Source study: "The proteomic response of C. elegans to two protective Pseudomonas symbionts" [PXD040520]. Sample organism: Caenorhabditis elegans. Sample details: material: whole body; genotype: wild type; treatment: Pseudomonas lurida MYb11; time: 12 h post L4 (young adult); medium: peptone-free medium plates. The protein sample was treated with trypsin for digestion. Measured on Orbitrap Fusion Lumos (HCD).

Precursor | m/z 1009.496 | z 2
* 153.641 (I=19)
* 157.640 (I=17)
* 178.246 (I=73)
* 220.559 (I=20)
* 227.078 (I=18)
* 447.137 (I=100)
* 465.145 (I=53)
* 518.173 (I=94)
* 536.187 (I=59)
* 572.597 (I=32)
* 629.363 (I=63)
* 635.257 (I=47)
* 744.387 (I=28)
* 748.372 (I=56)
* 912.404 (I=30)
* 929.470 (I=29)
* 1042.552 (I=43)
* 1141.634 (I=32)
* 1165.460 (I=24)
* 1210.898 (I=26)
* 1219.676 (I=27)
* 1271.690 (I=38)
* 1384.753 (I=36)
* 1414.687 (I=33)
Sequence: C(+39.99)YGTAVLEVLNADGPSIQK - unlikely, 35%; else something unlisted - likely, 65%
Observed mass: 2016.977 Da
Annotation:
447.137 b4-H2O
465.145 b4
518.173 b5-H2O
536.187 b5
629.363 y6
635.257 b6
744.387 y7
929.470 y9
1042.552 y10
1141.634 y11